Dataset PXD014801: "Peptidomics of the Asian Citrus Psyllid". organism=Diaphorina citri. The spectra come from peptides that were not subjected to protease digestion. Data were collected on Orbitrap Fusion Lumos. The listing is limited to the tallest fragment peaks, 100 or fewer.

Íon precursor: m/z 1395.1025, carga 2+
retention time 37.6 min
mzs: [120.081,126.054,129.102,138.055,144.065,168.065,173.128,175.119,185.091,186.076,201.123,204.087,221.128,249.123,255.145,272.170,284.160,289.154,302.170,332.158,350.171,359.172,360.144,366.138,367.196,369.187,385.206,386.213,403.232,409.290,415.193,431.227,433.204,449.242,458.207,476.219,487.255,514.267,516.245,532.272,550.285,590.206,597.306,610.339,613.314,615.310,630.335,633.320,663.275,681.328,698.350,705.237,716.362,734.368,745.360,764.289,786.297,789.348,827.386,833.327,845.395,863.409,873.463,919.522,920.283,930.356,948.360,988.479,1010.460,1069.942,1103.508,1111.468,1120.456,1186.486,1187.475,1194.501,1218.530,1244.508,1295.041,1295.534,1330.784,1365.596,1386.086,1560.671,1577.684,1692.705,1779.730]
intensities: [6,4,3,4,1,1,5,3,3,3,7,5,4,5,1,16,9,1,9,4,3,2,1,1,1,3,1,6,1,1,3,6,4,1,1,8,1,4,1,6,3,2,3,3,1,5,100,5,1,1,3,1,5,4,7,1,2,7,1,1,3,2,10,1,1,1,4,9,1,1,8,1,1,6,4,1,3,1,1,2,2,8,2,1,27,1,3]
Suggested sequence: SLTFTTTEESDPDFDDDKDPFNPR, probability 0.99
Modified residues: none
Elemental formula: C120H173N29O48
Error: -3.0 ppm
Protein's organism: Diaphorina citri
Residues whose order the peaks leave open: S1-L2, T7-E9, P12-D13, P20-F21
Matched peaks: 630.335 -> y5 | 1577.684 -> y13 | 272.170 -> y2 | 873.463 -> y7 | 284.160 -> b3-18 | 302.170 -> b3 | 988.479 -> y8 | 1103.508 -> y9 | 1365.596 -> y11 | 201.123 -> b2 | 789.348 -> y13^2 | 745.360 -> y6 | 532.272 -> b5-18 | 386.213 -> y3 | 431.227 -> b4-18 | 120.081 -> immonium F | 249.123 -> internal TF | 173.128 -> a2 | 633.320 -> b6-18 | 332.158 -> internal TFT-18 | 221.128 -> internal TF-28 | 734.368 -> b7-18 | 550.285 -> b5 | 369.187 -> y3-17 | 1779.730 -> y15 | 175.119 -> y1 | 350.171 -> internal TFT | 1218.530 -> y10 | 359.172 -> internal PFN | 863.409 -> b8-18 | 1386.086 -> p-18^2 | 590.206 -> internal PDFDD | 1295.534 -> y22^2+i | 705.237 -> internal PDFDDD | 1560.671 -> y13-17 | 613.314 -> y5-17 | 1120.456 -> y19^2 | 1295.041 -> y22^2 | 1692.705 -> y14 | 1244.508 -> y21^2 | 1010.460 -> b9 | 1069.942 -> y18^2 | 449.242 -> b4 | 1111.468 -> y19-18^2 | 255.145 -> y2-17 | 1194.501 -> b11-18